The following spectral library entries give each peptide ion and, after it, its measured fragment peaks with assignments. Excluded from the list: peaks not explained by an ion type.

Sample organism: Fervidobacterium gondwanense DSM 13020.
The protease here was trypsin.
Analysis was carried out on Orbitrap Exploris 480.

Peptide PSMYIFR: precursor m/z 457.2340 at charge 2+
157.097	37	a2
175.119	24	y1
185.092	27	b2
305.163	20	y2-NH3
598.336	24	y4
729.376	31	y5
816.406	100	y6
Reliability: 99%

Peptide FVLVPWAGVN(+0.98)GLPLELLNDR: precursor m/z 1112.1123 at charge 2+
120.081	12	Imm-F
175.119	8	y1
219.149	16	a2
247.144	100	b2
256.145	10	internal PW-CO
284.140	18	internal PW
355.175	19	internal PWA
360.228	80	b3
404.192	9	y3
511.267	15	internal PWAGV
882.959	14	y16^2+
969.538	50	b9
1139.629	61	y10
1254.673	28	b12
1410.767	38	y13
1481.780	25	y14
1764.942	90	y16
Reliability: 99%